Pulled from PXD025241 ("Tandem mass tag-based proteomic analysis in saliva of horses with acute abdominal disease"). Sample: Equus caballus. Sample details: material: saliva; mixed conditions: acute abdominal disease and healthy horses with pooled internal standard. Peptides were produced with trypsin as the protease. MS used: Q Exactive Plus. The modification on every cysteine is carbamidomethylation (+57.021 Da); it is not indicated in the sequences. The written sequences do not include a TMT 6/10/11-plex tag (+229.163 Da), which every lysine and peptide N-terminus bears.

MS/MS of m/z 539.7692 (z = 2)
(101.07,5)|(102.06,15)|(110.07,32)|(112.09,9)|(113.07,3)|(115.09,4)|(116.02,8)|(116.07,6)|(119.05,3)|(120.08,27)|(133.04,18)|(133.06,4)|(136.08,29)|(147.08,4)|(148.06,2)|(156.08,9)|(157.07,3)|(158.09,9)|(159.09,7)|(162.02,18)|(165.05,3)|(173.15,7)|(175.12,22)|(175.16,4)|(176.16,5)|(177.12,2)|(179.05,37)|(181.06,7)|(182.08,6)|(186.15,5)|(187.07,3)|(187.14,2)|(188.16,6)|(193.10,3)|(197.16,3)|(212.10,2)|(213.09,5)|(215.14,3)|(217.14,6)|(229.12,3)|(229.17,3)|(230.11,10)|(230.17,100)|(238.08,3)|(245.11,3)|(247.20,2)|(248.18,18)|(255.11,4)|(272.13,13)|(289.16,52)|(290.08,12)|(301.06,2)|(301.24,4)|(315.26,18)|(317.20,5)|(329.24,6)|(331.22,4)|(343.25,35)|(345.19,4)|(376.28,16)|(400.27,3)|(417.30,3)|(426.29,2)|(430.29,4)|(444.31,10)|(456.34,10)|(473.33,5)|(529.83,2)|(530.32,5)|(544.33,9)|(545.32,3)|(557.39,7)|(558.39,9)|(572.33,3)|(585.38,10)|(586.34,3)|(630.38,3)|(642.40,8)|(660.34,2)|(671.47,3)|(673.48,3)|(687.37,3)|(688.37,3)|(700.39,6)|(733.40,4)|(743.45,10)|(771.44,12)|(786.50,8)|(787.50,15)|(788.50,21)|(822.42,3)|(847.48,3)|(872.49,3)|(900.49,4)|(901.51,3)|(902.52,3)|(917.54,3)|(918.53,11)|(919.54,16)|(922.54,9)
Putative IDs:
1) LLEGEEC | firm, 98%
PTMs: only the fixed ones
Monoisotopic mass: 1077.5215 Da
Mass error: +2.2 ppm
Matched intensity: 33%
Bonds covered: 6 of 6
Precursor neutral mass: 1077.524 Da
Labelled peaks:
  102.06 immonium E
  133.04 immonium C(cam)
  179.05 y(1)
  230.17 intact tag
  290.08 y(2)-18
  315.26 a(1)
  343.25 b(1)
  456.34 b(2)
  557.39 a(3)
  585.38 b(3)
  642.40 b(4)
  743.45 a(5)
  771.44 b(5)
  872.49 a(6)
  900.49 b(6)